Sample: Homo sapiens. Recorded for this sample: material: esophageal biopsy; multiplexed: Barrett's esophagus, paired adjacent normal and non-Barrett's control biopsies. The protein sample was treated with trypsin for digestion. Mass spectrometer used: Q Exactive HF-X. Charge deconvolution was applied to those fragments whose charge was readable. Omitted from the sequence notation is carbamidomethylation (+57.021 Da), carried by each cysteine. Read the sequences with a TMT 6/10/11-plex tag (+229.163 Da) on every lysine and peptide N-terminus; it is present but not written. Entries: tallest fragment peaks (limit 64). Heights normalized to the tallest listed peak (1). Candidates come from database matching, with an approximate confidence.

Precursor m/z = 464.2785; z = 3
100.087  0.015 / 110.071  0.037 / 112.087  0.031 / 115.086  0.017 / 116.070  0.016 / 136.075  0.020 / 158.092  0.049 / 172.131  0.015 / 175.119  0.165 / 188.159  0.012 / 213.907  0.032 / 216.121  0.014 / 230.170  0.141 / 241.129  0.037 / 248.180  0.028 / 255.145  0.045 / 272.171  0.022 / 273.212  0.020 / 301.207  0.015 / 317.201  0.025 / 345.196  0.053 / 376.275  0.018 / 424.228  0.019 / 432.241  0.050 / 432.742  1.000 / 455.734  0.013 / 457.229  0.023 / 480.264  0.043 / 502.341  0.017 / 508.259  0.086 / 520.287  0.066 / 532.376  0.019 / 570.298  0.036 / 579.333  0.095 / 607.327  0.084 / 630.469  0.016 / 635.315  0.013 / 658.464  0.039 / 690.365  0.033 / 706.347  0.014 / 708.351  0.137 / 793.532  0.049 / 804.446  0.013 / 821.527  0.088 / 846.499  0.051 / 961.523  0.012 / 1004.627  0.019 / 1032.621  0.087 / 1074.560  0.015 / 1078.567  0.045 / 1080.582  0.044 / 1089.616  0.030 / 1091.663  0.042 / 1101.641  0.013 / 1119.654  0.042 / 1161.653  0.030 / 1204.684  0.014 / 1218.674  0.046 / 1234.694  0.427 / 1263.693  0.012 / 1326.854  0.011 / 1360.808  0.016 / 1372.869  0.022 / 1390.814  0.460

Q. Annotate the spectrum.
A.
175.12,y(1)+ +R
272.17,y(2)+ +P
570.30,y(5)+ +PNS
301.21,b(1)+ +A
658.46,b(2)+ +K
821.53,b(3)+ +Y
1032.62,b(5)+ +PN
1119.65,b(6)+ +S
158.09,y(1)-NH3+
255.15,y(2)-NH3+
1101.64,b(6)-H2O+
273.21,a(1)+
630.47,a(2)+
793.53,a(3)+
1004.63,a(5)+
1091.66,a(6)+
1390.81,precursor+
112.09,immonium R-NH3
136.08,immonium Y
230.17,whole tag

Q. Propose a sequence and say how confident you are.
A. AKYPNSPR - 99%

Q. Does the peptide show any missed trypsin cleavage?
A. 1 found, after K2.

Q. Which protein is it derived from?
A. Beta-1,4-glucuronyltransferase 1 (B4GAT1, O43505), residues 406 to 413.